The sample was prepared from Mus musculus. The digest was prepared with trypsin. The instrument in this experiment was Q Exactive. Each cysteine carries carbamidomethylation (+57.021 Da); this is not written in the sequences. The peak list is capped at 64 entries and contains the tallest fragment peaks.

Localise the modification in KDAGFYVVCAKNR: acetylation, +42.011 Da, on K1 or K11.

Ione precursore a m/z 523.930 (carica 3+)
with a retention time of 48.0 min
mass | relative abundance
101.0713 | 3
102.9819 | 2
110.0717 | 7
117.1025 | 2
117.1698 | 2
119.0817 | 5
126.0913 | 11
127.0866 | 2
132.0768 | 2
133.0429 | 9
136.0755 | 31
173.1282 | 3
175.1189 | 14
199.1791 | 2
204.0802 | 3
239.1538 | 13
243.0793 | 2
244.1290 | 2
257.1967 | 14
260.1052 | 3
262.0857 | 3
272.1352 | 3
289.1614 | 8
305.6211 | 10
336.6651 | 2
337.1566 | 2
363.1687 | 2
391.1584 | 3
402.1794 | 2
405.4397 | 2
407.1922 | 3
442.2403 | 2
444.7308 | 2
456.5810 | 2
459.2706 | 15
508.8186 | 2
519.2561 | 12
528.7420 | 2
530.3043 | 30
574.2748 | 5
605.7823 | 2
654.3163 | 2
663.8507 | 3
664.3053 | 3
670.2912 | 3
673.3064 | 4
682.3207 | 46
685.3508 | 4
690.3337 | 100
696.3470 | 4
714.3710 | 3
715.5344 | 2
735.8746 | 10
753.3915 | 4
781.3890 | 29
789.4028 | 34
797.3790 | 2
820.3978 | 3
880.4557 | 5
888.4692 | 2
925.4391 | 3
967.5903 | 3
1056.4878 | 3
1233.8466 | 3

Evidence: b6+ at 682.3207, y5+ at 690.3337 and y6+ at 789.4028. Fits K11. Does not fit K1. It sits on K11: KDAGFYVVCAK[+42.0106]NR.

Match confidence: almost certain, 99%
Fragment annotation:
  690.3337 y5+
  682.3207 b6+
  789.4028 y6+
  136.0755 imm. Y
  530.3043 y4+
  781.3890 b7+
  459.2706 y3+
  175.1189 y1+
  519.2561 b5+
  126.0913 imm. K(ac)-NH3
  133.0429 imm. C(cam)
  289.1614 y2+
  880.4557 b8+
  753.3915 a7+
  673.3064 y5-NH3+
  272.1352 y2-NH3+
  664.3053 b6-H2O+
  260.1052 internal VC
  391.1584 internal DAGF
  244.1290 b2+
  888.4692 y7+
  442.2403 y3-NH3+
  402.1794 internal CAK[+42.0106]
  337.1566 y5-NH3++